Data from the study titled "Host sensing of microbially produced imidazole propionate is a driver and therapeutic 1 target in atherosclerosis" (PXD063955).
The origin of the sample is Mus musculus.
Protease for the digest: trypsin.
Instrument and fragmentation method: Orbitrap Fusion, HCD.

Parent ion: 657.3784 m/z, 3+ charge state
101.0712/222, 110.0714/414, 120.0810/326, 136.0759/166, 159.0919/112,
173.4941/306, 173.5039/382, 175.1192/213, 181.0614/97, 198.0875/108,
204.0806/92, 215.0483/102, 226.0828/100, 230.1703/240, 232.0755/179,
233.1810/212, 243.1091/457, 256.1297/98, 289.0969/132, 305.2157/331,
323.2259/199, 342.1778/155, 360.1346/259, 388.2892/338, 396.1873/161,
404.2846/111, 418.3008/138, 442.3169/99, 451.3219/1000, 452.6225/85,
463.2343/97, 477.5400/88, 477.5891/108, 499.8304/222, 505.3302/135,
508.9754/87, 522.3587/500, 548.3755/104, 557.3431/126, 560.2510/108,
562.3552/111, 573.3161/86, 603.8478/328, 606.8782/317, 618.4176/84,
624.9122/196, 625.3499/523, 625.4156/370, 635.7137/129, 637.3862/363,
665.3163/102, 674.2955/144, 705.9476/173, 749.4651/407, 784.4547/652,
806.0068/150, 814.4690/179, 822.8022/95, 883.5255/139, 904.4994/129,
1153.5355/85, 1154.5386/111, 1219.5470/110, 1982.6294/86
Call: AC(cam)QLSVVVDDK(tmtpro)K(tmtpro)
Probability correct: 99%
Modifications: carbamidomethylation on C2, a TMTpro tag on K11 and a TMTpro tag on K12 | Chemical formula: C73[13C]14H150N18[15N]4O26S | Theoretical neutral mass: 1969.1163 Da | Backbone bonds with an ion: 9 of 11 | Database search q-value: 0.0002 | Organism: Mus musculus | Precursor neutral mass: 1969.113 Da | Stretches of unproven order: A1-C2
Fragment assignments:
ion	m/z
y(1)+	451.3219
y(2)++	442.3169
y(3)++	499.8304
y(4)++	557.3431
y(5)++	606.8782
y(7)++	705.9476
y(8)++	749.4651
y(9)++	806.0068
b(2)+	232.0755
b(3)+	360.1346
b(5)+	560.2510
a(2)+	204.0806
imm(Q)	101.0712
cleaved tag	305.2157